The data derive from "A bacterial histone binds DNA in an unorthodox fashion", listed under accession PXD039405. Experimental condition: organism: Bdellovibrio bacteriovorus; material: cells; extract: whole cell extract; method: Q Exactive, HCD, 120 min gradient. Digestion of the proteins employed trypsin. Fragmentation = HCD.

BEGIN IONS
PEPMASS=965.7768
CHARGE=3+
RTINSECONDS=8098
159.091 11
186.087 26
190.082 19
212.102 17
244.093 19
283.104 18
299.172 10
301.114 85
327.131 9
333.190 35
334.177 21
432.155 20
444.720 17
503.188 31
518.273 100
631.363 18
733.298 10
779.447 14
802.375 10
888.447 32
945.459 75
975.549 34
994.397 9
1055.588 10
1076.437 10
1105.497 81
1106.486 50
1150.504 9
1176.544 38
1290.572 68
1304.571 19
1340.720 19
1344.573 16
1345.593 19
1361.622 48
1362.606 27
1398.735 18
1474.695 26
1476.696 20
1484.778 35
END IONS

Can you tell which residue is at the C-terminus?
K, that is, lysine.

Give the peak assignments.
mz,ion
333.190,y2
518.273,y4
631.363,y5
888.447,y7
444.720,y7++
945.459,y8
1105.497,y9
1176.544,y10
1290.572,y11
1361.622,y12
1474.695,y13
301.114,b3
432.155,b4
503.188,b5
994.397,b9
1150.504,b11
1344.573,y12-NH3
283.104,b3-H2O
733.298,b7-H2O
1076.437,b10-NH3
1304.571,b13-H2O
186.087,internal GQ
244.093,internal NE
299.172,internal LAN
159.091,imm W

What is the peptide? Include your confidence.
DGQMATFNEVGATVLANAC[Carbamidomethyl]GPC[Carbamidomethyl]IGQWK
Match confidence: 99%

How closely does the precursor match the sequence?
Calc. m/z 965.7789, error -2.2 ppm.